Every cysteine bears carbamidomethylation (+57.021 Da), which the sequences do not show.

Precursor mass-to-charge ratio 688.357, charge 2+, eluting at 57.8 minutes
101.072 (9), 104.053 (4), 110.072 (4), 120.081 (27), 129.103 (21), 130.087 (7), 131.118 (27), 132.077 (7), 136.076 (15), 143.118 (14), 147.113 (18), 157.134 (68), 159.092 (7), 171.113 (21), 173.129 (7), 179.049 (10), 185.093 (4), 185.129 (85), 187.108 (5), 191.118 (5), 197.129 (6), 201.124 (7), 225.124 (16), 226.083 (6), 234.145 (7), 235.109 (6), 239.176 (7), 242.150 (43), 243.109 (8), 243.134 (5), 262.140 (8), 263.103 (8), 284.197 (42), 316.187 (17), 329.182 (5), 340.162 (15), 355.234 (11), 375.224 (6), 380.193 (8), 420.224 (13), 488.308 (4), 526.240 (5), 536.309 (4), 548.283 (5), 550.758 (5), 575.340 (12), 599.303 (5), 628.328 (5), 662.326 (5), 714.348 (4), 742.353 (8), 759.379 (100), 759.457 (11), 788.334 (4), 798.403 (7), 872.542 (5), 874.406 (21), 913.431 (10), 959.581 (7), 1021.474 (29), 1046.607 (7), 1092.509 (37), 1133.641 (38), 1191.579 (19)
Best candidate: AIVAFDPNQWSK [confident, 99%]
Elemental formula: C64H94N16O18
Monoisotopic mass: 1374.6932 Da
Matched intensity: 65%
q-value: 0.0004
Protein: Uncharacterized protein LOC116307851 (LOC116307851, A0A6P8J899)
Protein positions: 69-80
Peak identities:
y1 147.11
y2 234.15
y3 420.22
y4 548.28
y5 662.33
y6 759.38
y6^2 380.19
y7 874.41
y8 1021.47
y9 1092.51
y10 1191.58
b2 185.13
b3 284.20
b4 355.23
y1-H2O 129.10
y1-NH3 130.09
y6-NH3 742.35
a2 157.13
internal VA-CO 143.12
internal VA 171.11
internal FD-CO 235.11
internal NQ 243.11
internal FD 263.10
internal PNQ 340.16
internal PNQW 526.24
Q immonium 101.07
F immonium 120.08
W immonium 159.09
Likely interfering peptide: LQSSSLALSLIDK, 2+, precursor 687.90. Ions: b2 242.15, y2 262.14, b3 329.18, y3 375.22, y4 488.31, y5 575.34, y7 759.46, y8 872.54, y9 959.58, y10 1046.61, y11 1133.64

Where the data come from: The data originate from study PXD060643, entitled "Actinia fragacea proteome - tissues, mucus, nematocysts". Species of origin: Actinia fragacea. Conditions of this sample: extract: SDT buffer protein extract, trypsin digest. Digestion: trypsin. These are HCD spectra acquired on Q Exactive HF.